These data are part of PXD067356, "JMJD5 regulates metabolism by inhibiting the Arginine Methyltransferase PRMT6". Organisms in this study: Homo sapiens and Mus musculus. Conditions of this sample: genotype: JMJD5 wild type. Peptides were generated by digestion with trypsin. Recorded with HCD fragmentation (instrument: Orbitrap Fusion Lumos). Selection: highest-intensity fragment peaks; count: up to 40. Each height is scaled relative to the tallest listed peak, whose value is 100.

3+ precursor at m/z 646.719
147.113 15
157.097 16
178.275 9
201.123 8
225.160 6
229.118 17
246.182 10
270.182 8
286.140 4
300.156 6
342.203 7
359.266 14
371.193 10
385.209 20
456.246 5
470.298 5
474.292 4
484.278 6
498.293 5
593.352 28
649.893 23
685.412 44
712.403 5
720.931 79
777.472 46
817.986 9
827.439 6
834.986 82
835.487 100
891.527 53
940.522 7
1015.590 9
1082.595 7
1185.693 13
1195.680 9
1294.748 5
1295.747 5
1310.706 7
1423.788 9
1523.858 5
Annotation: 147.113 y1+; 246.182 y2+; 359.266 y3+; 474.292 y4+; 1015.590 y9+; 1185.693 y11+; 593.352 y11++; 649.893 y12++; 685.412 y13++; 720.931 y14++; 777.472 y15++; 834.986 y16++; 891.527 y17++; 157.097 b2+; 270.182 b3+; 385.209 b4+; 498.293 b5+; 470.298 a5+; 201.123 internal ID-CO; 229.118 internal ID; 300.156 internal DLA; 342.203 internal IDL; 371.193 internal DLAA; 456.246 internal QVDL; 835.487 y16++ iso1
Candidate peptides:
  GVIDLAALGITGRQVDLVK | 99%
Molecular formula: C86H152N24O26 | Backbone bonds with an ion: 12 of 18 | Precursor neutral mass: 1937.135 Da